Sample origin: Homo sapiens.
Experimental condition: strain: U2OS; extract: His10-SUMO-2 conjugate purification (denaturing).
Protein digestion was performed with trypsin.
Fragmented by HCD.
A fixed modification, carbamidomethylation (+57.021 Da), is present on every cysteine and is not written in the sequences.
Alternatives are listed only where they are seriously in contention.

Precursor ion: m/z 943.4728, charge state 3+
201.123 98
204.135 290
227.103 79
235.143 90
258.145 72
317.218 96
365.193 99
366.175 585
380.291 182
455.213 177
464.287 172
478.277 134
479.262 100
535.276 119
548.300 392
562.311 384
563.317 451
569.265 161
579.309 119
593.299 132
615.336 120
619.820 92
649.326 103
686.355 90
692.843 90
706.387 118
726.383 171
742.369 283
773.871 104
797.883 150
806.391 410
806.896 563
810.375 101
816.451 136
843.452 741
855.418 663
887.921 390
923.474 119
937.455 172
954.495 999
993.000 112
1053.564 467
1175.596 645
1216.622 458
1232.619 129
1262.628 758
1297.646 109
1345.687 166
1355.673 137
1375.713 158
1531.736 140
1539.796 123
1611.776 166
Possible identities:
  VEHINLHPELDGQEYVVEFDFLGK selected as M+1 90%
Theoretical neutral mass: 2826.3865 Da | Explained intensity: 63% | Bonds covered: 17 of 23 | From protein: DNA topoisomerase 1 (TOP1, P11387) | Residues: 509-532 | Protein's organism: Homo sapiens | Neutral mass: 2827.397 Da (M+1 peak)
Identified fragments:
- 201.123: a2
- 204.135: y2
- 227.103: PE internal
- 317.218: y3
- 365.193: HIN internal
- 366.175: b3
- 455.213: PELD internal
- 464.287: y4
- 478.277: HINL internal
- 479.262: b4
- 535.276: b9 2+
- 579.309: y5
- 593.299: b5
- 649.326: b11 2+
- 706.387: b6
- 726.383: y6
- 797.883: b14-NH3 2+
- 806.391: b14 2+
- 806.896: b14 2+ 13C
- 843.452: b7
- 855.418: y7
- 887.921: b15 2+
- 923.474: b8-NH3
- 937.455: b16 2+
- 954.495: y8
- 1053.564: y9
- 1216.622: y10
- 1297.646: b11
- 1345.687: y11
- 1355.673: y23-H2O 2+
- 1611.776: b14